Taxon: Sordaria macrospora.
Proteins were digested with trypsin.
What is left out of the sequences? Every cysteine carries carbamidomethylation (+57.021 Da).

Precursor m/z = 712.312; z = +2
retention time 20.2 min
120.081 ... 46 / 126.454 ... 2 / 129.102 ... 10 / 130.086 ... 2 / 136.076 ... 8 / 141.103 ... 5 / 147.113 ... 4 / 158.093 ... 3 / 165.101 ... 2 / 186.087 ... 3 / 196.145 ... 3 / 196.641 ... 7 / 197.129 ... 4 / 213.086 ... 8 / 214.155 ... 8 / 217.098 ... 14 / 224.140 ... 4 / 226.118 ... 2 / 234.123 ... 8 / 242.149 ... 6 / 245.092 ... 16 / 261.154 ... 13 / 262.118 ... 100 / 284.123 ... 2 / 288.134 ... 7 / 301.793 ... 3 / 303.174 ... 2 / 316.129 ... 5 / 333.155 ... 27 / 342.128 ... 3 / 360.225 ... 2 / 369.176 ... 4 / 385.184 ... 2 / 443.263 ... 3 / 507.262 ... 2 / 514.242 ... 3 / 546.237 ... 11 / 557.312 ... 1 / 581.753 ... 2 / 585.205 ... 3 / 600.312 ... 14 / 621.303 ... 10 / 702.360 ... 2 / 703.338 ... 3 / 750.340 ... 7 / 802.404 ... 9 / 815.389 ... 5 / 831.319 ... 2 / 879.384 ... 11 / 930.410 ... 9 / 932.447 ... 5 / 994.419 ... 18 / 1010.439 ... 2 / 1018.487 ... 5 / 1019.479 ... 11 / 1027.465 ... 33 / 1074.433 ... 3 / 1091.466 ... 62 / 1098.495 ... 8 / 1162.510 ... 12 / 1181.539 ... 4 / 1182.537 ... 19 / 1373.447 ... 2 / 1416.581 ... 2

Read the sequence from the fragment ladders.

The precursor's neutral mass is 1422.609 Da, given m/z 712.312 and charge 2+.

From the C-terminus, the y series, with water plus one proton (19.018) as its origin:
y1 147.113: +128.095 = K
y2 261.154: +114.041 = N
y3 360.225: +99.071 = V
y4 507.262: +147.037 = M(+15.99)
y5 621.303: +114.041 = N
y6 750.340: +129.037 = E
y7 879.384: +129.044 = E
y8 994.419: +115.035 = D
y9 1091.466: +97.047 = P
y10 1162.510: +71.044 = A
From the final y ion to the full peptide (MH+): 261.11 = tentatively F + N, order unknown

b-ion ladder, read starting at the N-terminus, from a single proton (1.007):
b2 262.118: +261.111 = tentatively F + N, order unknown
b3 333.155: +71.037 = A

Together the steps give [gap 261.111]APDEENM[Oxidation]VNK, with each open stretch written as its mass.

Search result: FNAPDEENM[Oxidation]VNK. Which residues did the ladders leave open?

261.111 = FN (calculated 261.111)
Total: 1422.609 Da calculated, 1422.609 Da from the precursor.

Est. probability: 0.99
Explained peaks: 262.12 -> b2, 1091.47 -> y9, 120.08 -> immonium F, 1027.47 -> y9-CH4SO, 333.16 -> b3, 994.42 -> y8, 245.09 -> b2-NH3, 261.15 -> y2, 1162.51 -> y10, 879.38 -> y7, 546.24 -> y9(2+), 621.30 -> y5, 129.10 -> y1-H2O, 930.41 -> y8-CH4SO, 213.09 -> internal PD, 234.12 -> a2, 750.34 -> y6, 316.13 -> b3-NH3, 815.39 -> y7-CH4SO, 147.11 -> y1, 342.13 -> internal PDE, 158.09 -> internal NA-CO, 1074.43 -> y9-NH3, 514.24 -> y9-CH4SO(2+), 186.09 -> internal NA, 443.26 -> y4-CH4SO, 360.23 -> y3, 581.75 -> y10(2+), 130.09 -> y1-NH3, 507.26 -> y4, 284.12 -> internal APD